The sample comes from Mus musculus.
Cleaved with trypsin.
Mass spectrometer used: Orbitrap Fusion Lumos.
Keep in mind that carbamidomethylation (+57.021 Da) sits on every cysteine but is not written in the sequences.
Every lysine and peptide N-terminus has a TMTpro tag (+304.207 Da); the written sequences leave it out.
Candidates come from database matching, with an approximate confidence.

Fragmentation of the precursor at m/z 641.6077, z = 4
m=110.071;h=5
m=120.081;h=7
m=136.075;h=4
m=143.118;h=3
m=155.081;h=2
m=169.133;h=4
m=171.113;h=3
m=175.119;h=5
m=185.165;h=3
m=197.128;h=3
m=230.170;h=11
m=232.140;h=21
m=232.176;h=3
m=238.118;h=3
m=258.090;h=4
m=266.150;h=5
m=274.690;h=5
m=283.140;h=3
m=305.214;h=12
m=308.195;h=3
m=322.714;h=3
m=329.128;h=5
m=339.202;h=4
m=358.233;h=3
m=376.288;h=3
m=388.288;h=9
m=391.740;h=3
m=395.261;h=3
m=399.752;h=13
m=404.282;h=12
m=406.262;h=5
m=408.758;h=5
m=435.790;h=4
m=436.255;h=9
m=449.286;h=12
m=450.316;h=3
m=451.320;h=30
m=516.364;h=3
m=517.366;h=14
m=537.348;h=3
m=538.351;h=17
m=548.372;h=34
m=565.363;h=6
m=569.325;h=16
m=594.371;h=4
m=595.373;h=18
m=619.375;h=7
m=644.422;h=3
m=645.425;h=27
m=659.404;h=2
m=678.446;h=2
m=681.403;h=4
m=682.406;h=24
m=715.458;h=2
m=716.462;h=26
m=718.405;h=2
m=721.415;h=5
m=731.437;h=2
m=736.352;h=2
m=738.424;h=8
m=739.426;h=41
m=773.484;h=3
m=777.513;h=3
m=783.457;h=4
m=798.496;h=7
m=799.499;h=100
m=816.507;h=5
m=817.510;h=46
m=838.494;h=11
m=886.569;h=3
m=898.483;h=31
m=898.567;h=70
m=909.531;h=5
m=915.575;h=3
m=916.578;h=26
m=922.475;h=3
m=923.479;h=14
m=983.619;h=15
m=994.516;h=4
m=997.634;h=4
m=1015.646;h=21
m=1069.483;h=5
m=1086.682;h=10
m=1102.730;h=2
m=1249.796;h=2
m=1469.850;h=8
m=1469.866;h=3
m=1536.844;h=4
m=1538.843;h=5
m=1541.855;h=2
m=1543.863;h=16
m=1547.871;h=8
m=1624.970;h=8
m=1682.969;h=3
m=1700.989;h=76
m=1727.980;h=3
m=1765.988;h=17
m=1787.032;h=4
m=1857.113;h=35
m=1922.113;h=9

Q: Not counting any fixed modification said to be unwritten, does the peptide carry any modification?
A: Nope.

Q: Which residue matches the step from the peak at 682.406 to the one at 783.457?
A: Gap of 101.051 observed, consistent with residue mass 101.048 for threonine (T).

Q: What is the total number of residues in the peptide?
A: The peptide has 18 residues.

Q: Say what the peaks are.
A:
  451.320 y1
  548.372 y2
  274.690 y2^2+
  395.261 y4^2+
  886.569 y5
  983.619 y6
  406.262 b1
  569.325 b2
  682.406 b3
  783.457 b4
  898.483 b5
  659.404 y3-NH3
  136.075 Y immonium
  305.214 cleaved tag

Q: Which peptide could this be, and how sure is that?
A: TYITDPVSAPCAPPLQPK (confidence 0.99)

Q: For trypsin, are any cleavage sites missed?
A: None.

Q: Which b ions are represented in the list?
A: b1, b2, b3, b4 and b5.